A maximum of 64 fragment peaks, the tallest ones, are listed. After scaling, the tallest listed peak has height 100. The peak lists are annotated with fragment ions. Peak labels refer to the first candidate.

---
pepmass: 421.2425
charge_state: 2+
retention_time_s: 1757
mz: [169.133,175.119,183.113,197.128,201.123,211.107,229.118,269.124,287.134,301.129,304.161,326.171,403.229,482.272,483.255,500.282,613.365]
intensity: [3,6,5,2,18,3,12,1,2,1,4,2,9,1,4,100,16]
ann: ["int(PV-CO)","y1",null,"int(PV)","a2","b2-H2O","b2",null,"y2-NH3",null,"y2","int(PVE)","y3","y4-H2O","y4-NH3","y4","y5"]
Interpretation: EVIPVER, probability 0.99
Modifications: none | Chemical formula: C37H64N10O12 | Precursor mass error: -0.1 ppm | Intensity explained: 96% | Precursor neutral mass: 840.470 Da | Order not shown by the fragments: E1-V2

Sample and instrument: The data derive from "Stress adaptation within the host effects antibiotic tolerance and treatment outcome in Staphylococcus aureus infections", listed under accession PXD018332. Biological source: Staphylococcus aureus. Sample conditions: extract: insoluble protein fraction, trypsin digest. Digest: trypsin. The instrument used was Q Exactive.